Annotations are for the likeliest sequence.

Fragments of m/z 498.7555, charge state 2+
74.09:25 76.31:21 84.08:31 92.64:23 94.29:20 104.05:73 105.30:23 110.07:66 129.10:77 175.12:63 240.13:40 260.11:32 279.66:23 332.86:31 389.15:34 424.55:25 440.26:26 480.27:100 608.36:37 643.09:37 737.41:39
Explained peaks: 175.12 = y1+; 480.27 = y4+; 608.36 = y5+; 737.41 = y6+; 260.11 = b2+; 389.15 = b3+; 84.08 = imm(K-NH3); 104.05 = imm(M); 110.07 = imm(H)
Peptide candidates:
1. MQEKPAHR - high, 99%
Molecular formula: C41H69N15O12S | Calculated mass: 995.4971 Da | Intensity explained: 56% | Cleavages seen: 4 of 7 | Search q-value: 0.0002 | Source protein: Transcriptional regulator, AraC family (PP_5245, Q88CD6) | Position in protein: 1-8 | Order taken from the database: M1-Q2, P5-H7

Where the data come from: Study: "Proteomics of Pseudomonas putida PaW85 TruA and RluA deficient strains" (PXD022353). The sample was obtained from Pseudomonas putida KT2440. Experimental condition: strain: PaW85 (KT2440 isogenic); material: whole cells; genotype: rluA deletion; medium: M9 glucose + casamino acids; time: mid-log phase. Enzymatic digestion was performed using trypsin. The instrument in this experiment was LTQ Orbitrap XL.